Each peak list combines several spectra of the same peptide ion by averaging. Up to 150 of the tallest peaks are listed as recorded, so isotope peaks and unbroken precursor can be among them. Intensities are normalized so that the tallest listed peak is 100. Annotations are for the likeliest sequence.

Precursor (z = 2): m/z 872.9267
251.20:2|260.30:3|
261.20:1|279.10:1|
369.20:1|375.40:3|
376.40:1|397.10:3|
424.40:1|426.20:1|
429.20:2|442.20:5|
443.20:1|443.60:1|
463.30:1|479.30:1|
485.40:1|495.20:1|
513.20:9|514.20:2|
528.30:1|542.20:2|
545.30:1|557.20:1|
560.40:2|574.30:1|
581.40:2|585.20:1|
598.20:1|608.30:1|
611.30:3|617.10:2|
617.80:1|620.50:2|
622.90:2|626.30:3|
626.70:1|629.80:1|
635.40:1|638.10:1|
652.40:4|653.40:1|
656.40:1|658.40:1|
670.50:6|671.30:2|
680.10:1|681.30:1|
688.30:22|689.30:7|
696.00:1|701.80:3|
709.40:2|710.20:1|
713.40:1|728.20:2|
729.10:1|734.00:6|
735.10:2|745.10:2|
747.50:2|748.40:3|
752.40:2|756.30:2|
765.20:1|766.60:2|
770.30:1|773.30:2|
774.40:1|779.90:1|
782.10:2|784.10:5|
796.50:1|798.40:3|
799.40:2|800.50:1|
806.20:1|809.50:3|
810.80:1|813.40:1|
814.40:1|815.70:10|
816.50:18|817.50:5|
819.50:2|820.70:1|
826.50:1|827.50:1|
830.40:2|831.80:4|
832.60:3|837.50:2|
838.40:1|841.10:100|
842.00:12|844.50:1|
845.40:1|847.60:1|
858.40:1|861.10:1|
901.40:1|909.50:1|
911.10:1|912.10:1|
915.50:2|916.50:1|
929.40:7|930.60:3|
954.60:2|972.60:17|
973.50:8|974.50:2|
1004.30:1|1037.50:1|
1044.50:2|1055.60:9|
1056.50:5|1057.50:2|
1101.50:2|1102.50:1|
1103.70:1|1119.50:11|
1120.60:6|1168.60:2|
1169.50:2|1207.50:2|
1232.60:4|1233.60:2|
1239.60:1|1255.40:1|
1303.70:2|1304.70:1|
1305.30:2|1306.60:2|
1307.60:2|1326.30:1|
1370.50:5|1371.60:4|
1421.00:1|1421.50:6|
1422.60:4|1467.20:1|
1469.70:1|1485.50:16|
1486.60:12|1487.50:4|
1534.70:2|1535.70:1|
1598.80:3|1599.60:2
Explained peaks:
y2: 260.30
y3: 375.40
y6: 688.30
y7: 816.50
y8: 915.50
y9: 972.60
y10: 1119.50
y10(2+): 560.40
y11: 1232.60
y12: 1303.70
y12(2+): 652.40
y13(2+): 734.00
y14(2+): 815.70
b3: 442.20
b4: 513.20
b5: 626.30
b6: 773.30
b7: 830.40
b8: 929.40
b12: 1370.50
b13: 1485.50
b14: 1598.80
y7-H2O: 798.40
b3+i: 443.20
b4+i: 514.20
y6+i: 689.30
b6+i: 774.40
y7+i: 817.50
y8+i: 916.50
b8+i: 930.60
y9+i: 973.50
y10+i: 1120.60
y11+i: 1233.60
y12+i: 1304.70
b12+i: 1371.60
b13+i: 1486.60
Shortlist:
1. DYYAIM(+15.99)GVKPTDDLK (0.99)
Mods: oxidation on M6
Elemental formula: C78H121N17O26S
Monoisotopic mass: 1743.8389 Da
Intensity explained: 41%
Bond coverage: 12 of 14
Protein match: Curved DNA-binding protein (cbpA, P36659)
Protein positions: 5-19
Taxon: Escherichia coli

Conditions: The sample originates from Escherichia coli. For these spectra the fragmentation method was CID. Fragment tolerance: 0.5 m/z.